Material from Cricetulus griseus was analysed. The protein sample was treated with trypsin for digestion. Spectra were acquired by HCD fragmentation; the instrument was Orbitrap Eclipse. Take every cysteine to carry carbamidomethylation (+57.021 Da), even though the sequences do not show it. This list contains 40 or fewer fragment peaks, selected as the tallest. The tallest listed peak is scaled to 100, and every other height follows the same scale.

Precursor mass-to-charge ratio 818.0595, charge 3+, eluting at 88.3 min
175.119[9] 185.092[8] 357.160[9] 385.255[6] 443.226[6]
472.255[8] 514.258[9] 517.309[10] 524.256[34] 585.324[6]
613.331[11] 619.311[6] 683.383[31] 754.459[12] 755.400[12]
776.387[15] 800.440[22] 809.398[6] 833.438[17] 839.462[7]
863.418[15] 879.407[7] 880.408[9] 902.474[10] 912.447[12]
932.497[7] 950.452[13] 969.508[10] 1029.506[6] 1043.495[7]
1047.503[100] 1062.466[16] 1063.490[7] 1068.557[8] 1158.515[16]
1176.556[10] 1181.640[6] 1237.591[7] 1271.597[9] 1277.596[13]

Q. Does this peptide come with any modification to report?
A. Nope.

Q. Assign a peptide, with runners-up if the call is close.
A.
- VASGQAVAAFCLTEPSSGSDAASIR [99%]

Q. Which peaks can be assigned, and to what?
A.
175.119,y1+
185.092,internal-PS
443.226,b5+
514.258,b6+
517.309,y5+
524.256,y11++
613.331,b7+
755.400,b9+
776.387,y8+
863.418,y9+
902.474,b10+
950.452,y10+
1029.506,y11-H2O+
1047.503,y11+
1176.556,y12+
1277.596,y13+

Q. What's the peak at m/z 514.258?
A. The identity of the m/z 514.258 peak is b6+: the first 6 residues (VASGQA), charge 1+.